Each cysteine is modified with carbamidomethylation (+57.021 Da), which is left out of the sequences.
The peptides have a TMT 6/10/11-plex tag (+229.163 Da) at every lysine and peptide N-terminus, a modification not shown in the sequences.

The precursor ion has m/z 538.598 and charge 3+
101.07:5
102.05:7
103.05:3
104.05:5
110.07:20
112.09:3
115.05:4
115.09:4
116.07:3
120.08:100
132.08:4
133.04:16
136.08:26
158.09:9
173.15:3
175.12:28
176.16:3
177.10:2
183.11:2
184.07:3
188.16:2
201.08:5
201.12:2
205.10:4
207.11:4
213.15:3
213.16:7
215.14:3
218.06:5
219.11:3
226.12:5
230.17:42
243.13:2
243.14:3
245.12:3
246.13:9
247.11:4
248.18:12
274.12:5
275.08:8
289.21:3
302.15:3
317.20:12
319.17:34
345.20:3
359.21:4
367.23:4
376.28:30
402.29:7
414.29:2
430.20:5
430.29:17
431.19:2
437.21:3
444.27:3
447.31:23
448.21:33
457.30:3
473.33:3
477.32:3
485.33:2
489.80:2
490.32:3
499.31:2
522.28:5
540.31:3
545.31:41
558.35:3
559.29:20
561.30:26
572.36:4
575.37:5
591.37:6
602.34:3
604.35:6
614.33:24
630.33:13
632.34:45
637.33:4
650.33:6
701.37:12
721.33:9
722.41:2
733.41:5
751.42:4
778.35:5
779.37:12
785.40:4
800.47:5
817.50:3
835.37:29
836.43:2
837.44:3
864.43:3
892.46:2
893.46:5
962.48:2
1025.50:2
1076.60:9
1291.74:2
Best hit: SLN[+0.9840]SFGGCLEGSR
Certainty: 0.99
Modifications: deamidation on N3
Formula: C64[13C]4H109N18[15N]O24S
Calculated monoisotopic mass: 1612.7718 Da
Intensity explained: 61%
Source protein: Keratin, type II cytoskeletal 78 (KRT78, Q8N1N4)
Peaks accounted for:
175.12 y1
319.17 y3
448.21 y4
561.30 y5
721.33 y6
778.35 y7
835.37 y8
317.20 b1
430.29 b2
545.31 b3
632.34 b4
836.43 b6
893.46 b7
158.09 y1-NH3
245.12 y2-NH3
302.15 y3-NH3
430.20 y4-H2O
431.19 y4-NH3
614.33 b4-H2O
289.21 a1
402.29 a2
604.35 a4
115.05 int. GG
177.10 int. FG-CO
205.10 int. FG
215.14 int. LE-CO
218.06 int. GC
243.13 int. LE
246.13 int. CL-CO
274.12 int. CL
275.08 int. GGC
102.05 imm E
112.09 imm R-NH3
120.08 imm F
133.04 imm C(cam)
230.17 intact tag

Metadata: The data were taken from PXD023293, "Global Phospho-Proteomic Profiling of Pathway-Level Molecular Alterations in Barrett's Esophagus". The sample originates from Homo sapiens. Conditions of this sample: material: esophageal biopsy; multiplexed: Barrett's esophagus, paired adjacent normal and non-Barrett's control biopsies. Enzymatic digestion was performed using trypsin. The spectra were recorded on Q Exactive HF-X. Charge deconvolution was applied to those fragments whose charge was readable.